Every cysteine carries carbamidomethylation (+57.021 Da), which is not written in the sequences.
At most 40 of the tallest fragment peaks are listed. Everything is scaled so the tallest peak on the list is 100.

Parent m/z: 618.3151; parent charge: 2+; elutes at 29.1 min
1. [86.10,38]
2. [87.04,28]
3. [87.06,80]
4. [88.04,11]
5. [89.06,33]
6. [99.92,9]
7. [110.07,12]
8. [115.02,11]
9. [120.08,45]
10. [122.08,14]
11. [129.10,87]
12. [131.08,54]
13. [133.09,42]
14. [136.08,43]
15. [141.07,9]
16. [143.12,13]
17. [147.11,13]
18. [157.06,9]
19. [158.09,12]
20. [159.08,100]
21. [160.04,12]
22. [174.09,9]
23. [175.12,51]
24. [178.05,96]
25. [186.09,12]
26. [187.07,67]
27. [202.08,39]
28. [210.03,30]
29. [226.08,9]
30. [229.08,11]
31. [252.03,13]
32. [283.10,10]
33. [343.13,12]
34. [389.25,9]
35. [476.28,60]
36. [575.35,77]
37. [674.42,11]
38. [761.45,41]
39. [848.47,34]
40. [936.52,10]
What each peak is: 86.10 [Imm-L/I] | 87.06 [Imm-N] | 88.04 [a1] | 158.09 [y1-NH3] | 159.08 [a2] | 174.09 [int(NS-CO)] | 175.12 [y1] | 186.09 [int(AN)] | 187.07 [b2] | 202.08 [int(NS)] | 283.10 [b3-H2O] | 389.25 [y3] | 476.28 [y4] | 575.35 [y5] | 674.42 [y6] | 761.45 [y7] | 848.47 [y8]
Leading candidate: DANSSSVVSTLR (0.99)
Chemical formula: C49H86N16O21
Backbone bonds with an ion: 8 of 11
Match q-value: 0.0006
Neutral mass: 1234.616 Da
Residues the ladder does not order: D1-A2, N3-S4, T10-L11

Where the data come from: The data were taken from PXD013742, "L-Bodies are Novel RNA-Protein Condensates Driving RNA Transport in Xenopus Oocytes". Sample source (organism): Xenopus laevis. The sample: material: oocyte lysate, cross-linked, size-exclusion void-volume fractions; time: stage II oocyte. Enzyme used for proteolysis: trypsin. Source instrument: Q Exactive.